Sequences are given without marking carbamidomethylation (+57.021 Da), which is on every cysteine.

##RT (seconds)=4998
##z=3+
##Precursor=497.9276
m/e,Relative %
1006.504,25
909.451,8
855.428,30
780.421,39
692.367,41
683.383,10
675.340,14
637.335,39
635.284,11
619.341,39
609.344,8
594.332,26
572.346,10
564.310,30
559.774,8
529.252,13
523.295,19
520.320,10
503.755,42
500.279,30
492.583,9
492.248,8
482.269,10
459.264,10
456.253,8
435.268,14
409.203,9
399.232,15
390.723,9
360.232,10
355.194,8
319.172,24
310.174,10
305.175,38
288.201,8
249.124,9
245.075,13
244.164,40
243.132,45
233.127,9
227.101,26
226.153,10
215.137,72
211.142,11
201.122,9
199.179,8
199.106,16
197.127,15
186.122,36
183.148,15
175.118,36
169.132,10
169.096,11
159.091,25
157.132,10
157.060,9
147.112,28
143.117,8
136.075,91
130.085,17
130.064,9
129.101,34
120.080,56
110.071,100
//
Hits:
#1 RLETHYQEFLR (very high, 99%)
PTMs: none
Precursor error: -1.4 ppm
Matched intensity: 49%
Residues whose order the peaks leave open: R1-E3
Labelled peaks: H immonium 110.071 | F immonium 120.080 | Y immonium 136.075 | y1+ 175.118 | int(LE-CO) 215.137 | int(LE) 243.132 | y2+ 288.201 | b5++ 319.172 | b3+ 399.232 | y3+ 435.268 | b4-H2O+ 482.269 | p-NH3+++ 492.248 | p-NH3+++ isotope 492.583 | b4+ 500.279 | b8++ 529.252 | y4+ 564.310 | a5+ 609.344 | b5+ 637.335 | y5-NH3+ 675.340 | y5+ 692.367 | y6+ 855.428

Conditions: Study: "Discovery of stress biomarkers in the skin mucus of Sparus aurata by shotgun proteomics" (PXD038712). Organism: Sparus aurata. Experimental condition: material: skin mucus; treatment: repeated net-handling. Protease for the digest: trypsin. Acquisition instrument: Q Exactive.